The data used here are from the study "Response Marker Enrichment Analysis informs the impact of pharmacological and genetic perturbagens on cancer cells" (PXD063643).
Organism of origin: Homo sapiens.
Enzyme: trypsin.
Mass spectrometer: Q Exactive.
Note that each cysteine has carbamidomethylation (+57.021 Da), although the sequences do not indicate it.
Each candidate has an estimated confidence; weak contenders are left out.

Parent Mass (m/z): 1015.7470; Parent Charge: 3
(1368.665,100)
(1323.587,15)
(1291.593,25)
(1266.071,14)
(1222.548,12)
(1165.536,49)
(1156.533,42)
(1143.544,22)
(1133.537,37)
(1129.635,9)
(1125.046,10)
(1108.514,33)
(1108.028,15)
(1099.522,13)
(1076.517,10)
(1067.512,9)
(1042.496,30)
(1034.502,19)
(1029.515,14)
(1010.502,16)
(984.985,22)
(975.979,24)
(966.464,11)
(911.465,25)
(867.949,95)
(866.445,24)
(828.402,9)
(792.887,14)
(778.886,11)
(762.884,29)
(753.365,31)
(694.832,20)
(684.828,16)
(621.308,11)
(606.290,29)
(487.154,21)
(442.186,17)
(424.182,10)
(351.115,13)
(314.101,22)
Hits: {"[Acetyl]-MEDS[Phospho]MDMDM[Oxidation]SPLRPQNYLFGCELK": 0.95}
Calculated mass: 3044.2135 Da
Precursor error: +1.8 ppm
Fragment annotation:
(1368.665,100) <y11>
(1323.587,15) <?>
(1291.593,25) <?>
(1266.071,14) <?>
(1222.548,12) <y20-NH3++>
(1165.536,49) <y19++>
(1156.533,42) <y19-H2O++>
(1143.544,22) <y9>
(1133.537,37) <y19-CH4SO++>
(1129.635,9) <?>
(1125.046,10) <?>
(1108.514,33) <?>
(1108.028,15) <y18++>
(1099.522,13) <y18-NH3++>
(1076.517,10) <?>
(1067.512,9) <?>
(1042.496,30) <y17++>
(1034.502,19) <?>
(1029.515,14) <y8>
(1010.502,16) <y17-CH4SO++>
(984.985,22) <y16++>
(975.979,24) <y16-H2O++>
(966.464,11) <?>
(911.465,25) <y15++>
(867.949,95) <y14++>
(866.445,24) <y7>
(828.402,9) <?>
(792.887,14) <?>
(778.886,11) <?>
(762.884,29) <y12++>
(753.365,31) <y6>
(694.832,20) <?>
(684.828,16) <y11++>
(621.308,11) <?>
(606.290,29) <y5>
(487.154,21) <b4-H3PO4>
(442.186,17) <?>
(424.182,10) <?>
(351.115,13) <?>
(314.101,22) <?>